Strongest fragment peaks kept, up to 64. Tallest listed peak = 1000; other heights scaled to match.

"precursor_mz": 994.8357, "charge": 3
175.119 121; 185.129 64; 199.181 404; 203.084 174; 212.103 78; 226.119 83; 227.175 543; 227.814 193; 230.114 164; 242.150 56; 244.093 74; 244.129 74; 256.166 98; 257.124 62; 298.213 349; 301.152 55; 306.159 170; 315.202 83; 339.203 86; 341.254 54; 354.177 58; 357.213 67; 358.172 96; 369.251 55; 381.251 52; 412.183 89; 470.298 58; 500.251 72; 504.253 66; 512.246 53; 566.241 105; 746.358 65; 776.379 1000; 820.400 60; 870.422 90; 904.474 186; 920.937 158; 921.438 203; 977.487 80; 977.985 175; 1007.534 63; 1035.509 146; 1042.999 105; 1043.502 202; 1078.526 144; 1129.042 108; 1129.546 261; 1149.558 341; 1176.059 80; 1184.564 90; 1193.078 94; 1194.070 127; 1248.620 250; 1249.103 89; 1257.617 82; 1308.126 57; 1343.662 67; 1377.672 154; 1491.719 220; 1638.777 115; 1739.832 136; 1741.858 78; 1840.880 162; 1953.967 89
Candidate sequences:
1) LLAATQQTAMLTTFNEVNMKPIMEMR (confidence 99%)
Modifications: none | Calculated mass: 2981.4847 Da | Error: +0.2 ppm | Explained intensity: 83% | Bonds covered: 22 of 25 | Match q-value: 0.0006 | Precursor neutral mass: 2981.485 Da | Residues whose order the peaks leave open: P21-I22, M23-E24
Labelled peaks: 776.379 (y6); 227.175 (b2); 199.181 (a2); 298.213 (b3); 1149.558 (y9); 1129.546 (y19 2+ M+1); 1248.620 (y10); 1491.719 (y12); 921.438 (y15 2+ M+1); 1043.502 (y17 2+ M+1); 904.474 (y7); 977.985 (y16 2+ M+1); 203.084 (internal AM); 306.159 (y2); 230.114 (internal TQ); 1840.880 (y15); 920.937 (y15 2+); 1377.672 (y11); 1035.509 (y8); 1078.526 (y18 2+); 1739.832 (y14); 175.119 (y1); 1638.777 (y13); 1129.042 (y19 2+); 1042.999 (y17 2+); 566.241 (y4); 256.166 (internal LAA); 358.172 (internal TQQ); 1193.078 (y20 2+); 870.422 (y14 2+); 1184.564 (y20-NH3 2+); 1953.967 (y16); 226.119 (internal AAT-H2O); 977.487 (y16 2+); 212.103 (internal TQ-H2O); 244.129 (internal AAT); 244.093 (internal NE); 357.213 (internal LAAT); 746.358 (y12 2+); 185.129 (internal LA); 257.124 (internal QQ); 470.298 (b5); 369.251 (b4); 301.152 (internal ATQ); 341.254 (a4)

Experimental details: Protease: trypsin. MS used: Orbitrap Exploris 240.